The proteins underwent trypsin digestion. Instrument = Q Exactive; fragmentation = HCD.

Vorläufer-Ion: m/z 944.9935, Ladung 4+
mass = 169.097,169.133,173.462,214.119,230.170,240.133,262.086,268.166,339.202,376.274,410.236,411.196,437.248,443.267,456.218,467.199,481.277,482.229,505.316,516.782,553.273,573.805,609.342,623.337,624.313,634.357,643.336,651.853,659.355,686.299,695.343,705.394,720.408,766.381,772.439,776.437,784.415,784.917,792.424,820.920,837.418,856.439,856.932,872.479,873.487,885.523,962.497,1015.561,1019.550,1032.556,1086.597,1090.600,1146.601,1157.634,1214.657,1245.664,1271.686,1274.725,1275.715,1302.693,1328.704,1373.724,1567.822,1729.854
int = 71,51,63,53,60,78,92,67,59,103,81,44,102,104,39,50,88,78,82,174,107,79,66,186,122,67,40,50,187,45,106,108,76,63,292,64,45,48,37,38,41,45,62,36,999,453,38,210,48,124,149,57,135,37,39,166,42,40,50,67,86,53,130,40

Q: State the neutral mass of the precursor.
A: Result 3775.945 Da; calc: (m/z − 1.00728) × 4.

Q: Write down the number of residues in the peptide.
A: 39 amino acid residues.

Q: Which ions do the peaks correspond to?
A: {"376.274": "y1 +K[TMT6plex]", "505.316": "y2 +E", "634.357": "y3 +E", "705.394": "y4 +A", "776.437": "y5 +A", "873.487": "y6 +P", "437.248": "y6 2+", "1015.561": "y8 +AA", "1086.597": "y9 +A", "1157.634": "y10 +A", "1214.657": "y11 +G", "1271.686": "y12 +G", "1328.704": "y13 +G", "1567.822": "y16 +PAA", "784.415": "y16 2+", "659.355": "b4", "772.439": "b5 +L", "885.523": "b6 +I", "1032.556": "b7 +M[Oxidation]", "1146.601": "b8 +N", "1245.664": "b9 +V", "1302.693": "b10 +G", "1373.724": "b11 +A", "1729.854": "b17", "169.097": "internal-AP", "214.119": "internal-NV", "240.133": "internal-AAP", "262.086": "internal-M[Oxidation]N", "268.166": "internal-APV", "339.202": "internal-APVA", "410.236": "internal-PVAAA", "411.196": "internal-PAAGGG", "481.277": "internal-PVAAAA", "230.170": "whole tag", "784.917": "y16 2+ M+1"}

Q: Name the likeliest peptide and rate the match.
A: [TMT6plex]-NVTDLIM[Oxidation]NVGAGGGGGAPVAAAAPAAGGGAAAAPAAEEK[TMT6plex]
Confidence: firm, 99%

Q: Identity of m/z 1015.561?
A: m/z 1015.561 represents y8, namely the last 8 residues (AAPAAEEK), charge 1+.

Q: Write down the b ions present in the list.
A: b4, b5, b6, b7, b8, b9, b10, b11 and b17.

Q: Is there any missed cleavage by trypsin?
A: No, none.

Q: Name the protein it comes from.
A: Large ribosomal subunit protein P1w (RPP1A, Q8LCW9), residues 55 to 93.